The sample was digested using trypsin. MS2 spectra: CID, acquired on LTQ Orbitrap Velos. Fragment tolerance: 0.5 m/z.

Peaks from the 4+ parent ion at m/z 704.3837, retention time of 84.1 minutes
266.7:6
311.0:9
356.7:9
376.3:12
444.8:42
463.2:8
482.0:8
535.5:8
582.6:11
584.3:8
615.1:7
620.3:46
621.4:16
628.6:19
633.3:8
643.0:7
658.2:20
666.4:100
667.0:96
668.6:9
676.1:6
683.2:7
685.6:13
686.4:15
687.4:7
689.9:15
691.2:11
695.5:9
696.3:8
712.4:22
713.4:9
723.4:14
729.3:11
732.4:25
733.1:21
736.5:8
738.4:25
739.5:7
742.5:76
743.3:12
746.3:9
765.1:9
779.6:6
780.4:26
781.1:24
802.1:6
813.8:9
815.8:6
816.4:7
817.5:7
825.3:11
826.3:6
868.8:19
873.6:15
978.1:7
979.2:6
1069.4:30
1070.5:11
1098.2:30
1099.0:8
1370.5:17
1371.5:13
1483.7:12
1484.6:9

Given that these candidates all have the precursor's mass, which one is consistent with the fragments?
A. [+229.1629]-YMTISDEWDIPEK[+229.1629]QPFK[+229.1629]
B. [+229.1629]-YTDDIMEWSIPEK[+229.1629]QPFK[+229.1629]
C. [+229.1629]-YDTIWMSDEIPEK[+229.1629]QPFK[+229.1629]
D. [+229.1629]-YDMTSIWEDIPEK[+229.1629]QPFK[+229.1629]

A, peptide [+229.1629]-YMTISDEWDIPEK[+229.1629]QPFK[+229.1629].

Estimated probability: 99%
Fragment matches: 666.4 [y7++], 742.5 [b10++], 620.3 [y3], 1098.2 [b14++], 1069.4 [b7], 780.4 [y9++], 738.4 [b4], 628.6 [b8++], 1370.5 [b9], 621.4 [y3 iso1], 873.6 [y10++], 723.4 [y8++], 1371.5 [b9 iso1], 1483.7 [b10], 376.3 [y1], 1070.5 [b7 iso1], 825.3 [b5], 582.6 [y10+++], 1484.6 [b10 iso1], 739.5 [b4 iso1], 826.3 [b5 iso1]